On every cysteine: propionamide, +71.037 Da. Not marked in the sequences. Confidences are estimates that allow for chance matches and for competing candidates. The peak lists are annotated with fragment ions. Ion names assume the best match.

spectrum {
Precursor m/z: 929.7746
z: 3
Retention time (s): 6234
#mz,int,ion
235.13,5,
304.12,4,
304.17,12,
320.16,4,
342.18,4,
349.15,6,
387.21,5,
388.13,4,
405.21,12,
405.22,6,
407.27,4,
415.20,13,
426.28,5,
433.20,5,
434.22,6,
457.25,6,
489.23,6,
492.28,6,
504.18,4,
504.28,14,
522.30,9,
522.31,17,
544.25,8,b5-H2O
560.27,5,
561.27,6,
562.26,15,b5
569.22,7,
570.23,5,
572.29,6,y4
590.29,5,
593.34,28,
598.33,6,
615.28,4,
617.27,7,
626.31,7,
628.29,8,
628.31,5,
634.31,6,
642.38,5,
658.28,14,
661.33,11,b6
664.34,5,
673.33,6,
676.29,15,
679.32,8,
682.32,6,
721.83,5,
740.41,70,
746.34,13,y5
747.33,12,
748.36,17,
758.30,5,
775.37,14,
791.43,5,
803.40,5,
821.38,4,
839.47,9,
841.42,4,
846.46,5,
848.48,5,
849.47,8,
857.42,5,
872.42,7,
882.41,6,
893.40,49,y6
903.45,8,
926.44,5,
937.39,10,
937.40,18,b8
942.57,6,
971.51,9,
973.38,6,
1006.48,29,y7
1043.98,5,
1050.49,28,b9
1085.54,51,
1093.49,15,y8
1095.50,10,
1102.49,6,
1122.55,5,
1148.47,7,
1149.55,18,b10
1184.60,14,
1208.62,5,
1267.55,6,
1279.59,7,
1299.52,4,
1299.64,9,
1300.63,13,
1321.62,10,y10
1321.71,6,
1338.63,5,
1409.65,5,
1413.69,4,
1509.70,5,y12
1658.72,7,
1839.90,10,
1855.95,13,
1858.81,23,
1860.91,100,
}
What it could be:
- M(+15.99)VDSLVEM(+15.99)LVETSDLSIFCFYSR	99%
PTMs: oxidation on M1 and oxidation on M8 | Calculated monoisotopic mass: 2786.2853 Da | Share of listed intensity explained: 21% | Bonds covered: 12 of 22 | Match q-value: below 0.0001 | From protein: Nck-associated protein 1 (NCKAP1, Q9Y2A7) | Taxon: Homo sapiens | Observed mass: 2786.302 Da

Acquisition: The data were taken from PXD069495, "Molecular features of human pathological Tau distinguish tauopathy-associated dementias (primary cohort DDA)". The sample derives from Homo sapiens. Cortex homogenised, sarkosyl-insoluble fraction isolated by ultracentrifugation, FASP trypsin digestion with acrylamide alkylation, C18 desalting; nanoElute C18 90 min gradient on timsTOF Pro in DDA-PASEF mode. Sample details: material: cerebral cortex; clinical group: chronic traumatic encephalopathy; extract: sarkosyl-insoluble fraction. Digestion enzyme: trypsin. Instrument used: timsTOF Pro.